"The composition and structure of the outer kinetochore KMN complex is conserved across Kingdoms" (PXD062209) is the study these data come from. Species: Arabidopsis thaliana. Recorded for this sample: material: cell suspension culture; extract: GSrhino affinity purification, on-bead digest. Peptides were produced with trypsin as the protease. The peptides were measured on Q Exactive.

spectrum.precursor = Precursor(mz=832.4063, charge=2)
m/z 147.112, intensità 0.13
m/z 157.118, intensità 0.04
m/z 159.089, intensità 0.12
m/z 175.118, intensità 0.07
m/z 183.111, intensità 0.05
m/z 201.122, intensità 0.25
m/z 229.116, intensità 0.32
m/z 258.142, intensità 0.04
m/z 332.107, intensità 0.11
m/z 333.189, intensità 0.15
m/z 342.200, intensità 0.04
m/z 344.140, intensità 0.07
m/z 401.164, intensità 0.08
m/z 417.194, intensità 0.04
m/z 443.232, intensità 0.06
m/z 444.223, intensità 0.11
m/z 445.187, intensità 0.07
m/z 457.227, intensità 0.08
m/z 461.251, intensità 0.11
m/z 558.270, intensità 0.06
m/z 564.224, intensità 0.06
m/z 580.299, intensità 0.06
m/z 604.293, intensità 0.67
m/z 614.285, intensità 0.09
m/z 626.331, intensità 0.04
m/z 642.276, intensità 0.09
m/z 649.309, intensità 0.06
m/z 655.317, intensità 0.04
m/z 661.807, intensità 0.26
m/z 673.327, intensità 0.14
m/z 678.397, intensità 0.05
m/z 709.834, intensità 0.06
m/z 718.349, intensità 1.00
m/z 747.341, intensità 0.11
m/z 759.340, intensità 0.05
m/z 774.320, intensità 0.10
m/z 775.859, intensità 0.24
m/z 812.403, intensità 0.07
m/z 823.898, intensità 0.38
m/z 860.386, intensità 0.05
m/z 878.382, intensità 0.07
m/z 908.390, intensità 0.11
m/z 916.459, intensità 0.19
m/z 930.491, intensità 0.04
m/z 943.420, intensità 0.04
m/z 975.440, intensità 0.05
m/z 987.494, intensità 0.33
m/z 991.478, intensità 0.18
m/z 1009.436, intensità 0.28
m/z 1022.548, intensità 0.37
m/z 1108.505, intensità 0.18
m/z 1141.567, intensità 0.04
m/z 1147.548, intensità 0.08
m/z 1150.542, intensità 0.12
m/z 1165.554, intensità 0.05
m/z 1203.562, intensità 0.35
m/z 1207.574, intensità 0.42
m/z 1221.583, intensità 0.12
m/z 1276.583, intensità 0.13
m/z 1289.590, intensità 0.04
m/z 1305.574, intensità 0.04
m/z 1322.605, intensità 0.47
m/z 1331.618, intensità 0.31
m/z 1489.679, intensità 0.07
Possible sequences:
1. LDIDGYASRPDQWK: 99%
Monoisotopic mass: 1662.8002 Da; Precursor mass error: -1.3 ppm; Explained intensity: 68%; Backbone bonds with an ion: 10 of 13; Observed mass: 1662.798 Da; Residues the ladder does not order: G5-Y6, S8-R9, P10-D11
Peak annotations: 147.112 (y1); 159.089 (immonium W); 201.122 (a2); 229.116 (b2); 333.189 (y2); 342.200 (b3); 401.164 (internal DIDG); 444.223 (y3-NH3); 457.227 (b4); 461.251 (y3); 558.270 (y4-H2O); 604.293 (y10++); 655.317 (y5-H2O); 661.807 (y11++); 673.327 (y5); 709.834 (y12-NH3++); 718.349 (y12++); 775.859 (y13++); 812.403 (y6-NH3); 823.898 (p-NH3++); 916.459 (y7); 987.494 (y8); 991.478 (b9); 1203.562 (b11); 1207.574 (y10); 1305.574 (y11-NH3); 1322.605 (y11); 1331.618 (b12)